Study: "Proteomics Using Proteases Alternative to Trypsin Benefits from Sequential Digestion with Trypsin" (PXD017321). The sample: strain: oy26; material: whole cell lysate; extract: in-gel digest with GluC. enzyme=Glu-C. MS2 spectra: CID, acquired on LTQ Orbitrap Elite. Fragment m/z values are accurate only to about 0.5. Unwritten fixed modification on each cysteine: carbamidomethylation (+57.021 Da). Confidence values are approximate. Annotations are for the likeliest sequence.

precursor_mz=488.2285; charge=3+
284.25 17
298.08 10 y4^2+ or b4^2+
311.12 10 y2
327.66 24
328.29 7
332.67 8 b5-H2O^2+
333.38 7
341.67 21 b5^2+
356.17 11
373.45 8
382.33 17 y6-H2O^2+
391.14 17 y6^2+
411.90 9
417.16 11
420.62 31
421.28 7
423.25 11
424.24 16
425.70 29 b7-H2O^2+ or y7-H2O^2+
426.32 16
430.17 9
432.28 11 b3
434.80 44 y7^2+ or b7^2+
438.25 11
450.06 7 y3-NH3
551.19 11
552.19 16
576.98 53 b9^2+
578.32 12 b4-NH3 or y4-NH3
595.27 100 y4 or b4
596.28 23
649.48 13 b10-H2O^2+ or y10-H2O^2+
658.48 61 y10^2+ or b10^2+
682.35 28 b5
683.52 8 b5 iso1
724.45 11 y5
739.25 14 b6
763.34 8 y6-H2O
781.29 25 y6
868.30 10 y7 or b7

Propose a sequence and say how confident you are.
FRQYSGEQRYE
How sure: 0.99
Runners-up: n/a

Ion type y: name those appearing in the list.
y2, y5 and y6.

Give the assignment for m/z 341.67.
mz=341.67; ion=b5^2+; description=the first 5 residues (FRQYS), charge 2+

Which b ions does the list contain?
b3, b5, b6 and b9.

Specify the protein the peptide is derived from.
Uncharacterized protein C16H5.12c (SPBC16H5.12c, O42947), residues 582 to 592.